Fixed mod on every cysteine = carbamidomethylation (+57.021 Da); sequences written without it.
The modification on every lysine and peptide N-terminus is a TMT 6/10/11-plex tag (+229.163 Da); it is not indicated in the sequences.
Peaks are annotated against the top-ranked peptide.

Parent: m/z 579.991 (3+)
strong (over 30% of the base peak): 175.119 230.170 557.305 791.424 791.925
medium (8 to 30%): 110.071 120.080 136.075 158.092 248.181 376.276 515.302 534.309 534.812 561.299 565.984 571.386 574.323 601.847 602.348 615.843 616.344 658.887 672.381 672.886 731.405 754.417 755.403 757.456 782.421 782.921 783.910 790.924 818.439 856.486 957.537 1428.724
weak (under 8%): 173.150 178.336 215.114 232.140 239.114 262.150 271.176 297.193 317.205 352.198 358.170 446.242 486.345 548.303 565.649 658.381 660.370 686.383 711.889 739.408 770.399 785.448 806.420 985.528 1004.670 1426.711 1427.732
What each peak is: 175.12 -> y1 +R, 232.14 -> y2 +G, 317.21 -> b1 +S, 446.24 -> b2 +E, 534.31 -> b5(2+) +TYK, 615.84 -> b6(2+) +Y, 672.38 -> b7(2+) +L, 782.42 -> b9(2+) +YG, 158.09 -> y1-NH3, 215.11 -> y2-NH3, 574.32 -> p-NH3(3+), 136.08 -> immonium Y, 230.17 -> intact tag, 534.81 -> b5(2+) 13C, 616.34 -> b6(2+) 13C, 672.89 -> b7(2+) 13C, 782.92 -> b9(2+) 13C
Peptide call: SETYKYLYGR
Match probability: 0.99
Calculated monoisotopic mass: 1736.9503 Da
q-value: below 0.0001
Protein's organism: Homo sapiens
Observed mass: 1736.951 Da

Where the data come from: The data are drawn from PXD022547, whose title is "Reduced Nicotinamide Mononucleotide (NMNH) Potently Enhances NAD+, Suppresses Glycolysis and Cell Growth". Sample organism: Homo sapiens. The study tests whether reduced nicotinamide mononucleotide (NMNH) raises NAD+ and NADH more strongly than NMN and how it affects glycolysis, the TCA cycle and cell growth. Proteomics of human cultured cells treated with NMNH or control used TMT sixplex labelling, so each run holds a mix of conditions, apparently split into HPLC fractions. Experimental condition: material: cultured cells. The digestion used trypsin. MS instrument: Orbitrap Fusion Lumos | fragmentation: HCD.